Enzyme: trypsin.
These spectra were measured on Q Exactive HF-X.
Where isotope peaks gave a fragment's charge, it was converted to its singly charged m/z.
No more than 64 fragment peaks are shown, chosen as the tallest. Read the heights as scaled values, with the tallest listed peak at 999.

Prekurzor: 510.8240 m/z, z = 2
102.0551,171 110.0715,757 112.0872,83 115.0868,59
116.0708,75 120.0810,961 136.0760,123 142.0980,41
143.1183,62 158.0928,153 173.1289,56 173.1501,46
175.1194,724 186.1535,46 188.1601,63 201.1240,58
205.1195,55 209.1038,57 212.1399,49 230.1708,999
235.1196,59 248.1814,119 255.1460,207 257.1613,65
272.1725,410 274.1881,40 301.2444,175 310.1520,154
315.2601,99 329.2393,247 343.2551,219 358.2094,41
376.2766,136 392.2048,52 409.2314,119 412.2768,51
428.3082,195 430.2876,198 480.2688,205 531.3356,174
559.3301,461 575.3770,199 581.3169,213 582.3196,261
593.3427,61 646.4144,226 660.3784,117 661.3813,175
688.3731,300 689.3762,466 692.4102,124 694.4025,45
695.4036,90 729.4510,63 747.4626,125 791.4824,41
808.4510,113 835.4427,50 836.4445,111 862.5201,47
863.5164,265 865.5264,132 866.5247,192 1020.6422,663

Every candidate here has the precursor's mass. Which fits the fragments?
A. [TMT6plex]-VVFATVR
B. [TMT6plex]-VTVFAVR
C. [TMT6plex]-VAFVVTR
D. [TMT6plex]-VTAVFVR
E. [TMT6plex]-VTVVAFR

Best fit: A

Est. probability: 0.98
Interpreted peaks:
112.09,Imm-R-NH3
120.08,Imm-F
158.09,y1-NH3
175.12,y1
230.17,tag ion
257.16,y2-NH3
274.19,y2
301.24,a1
329.24,b1
358.21,y3-NH3
428.31,b2
575.38,b3
593.34,y5
646.41,b4
692.41,y6
729.45,b5-H2O
747.46,b5
1020.64,p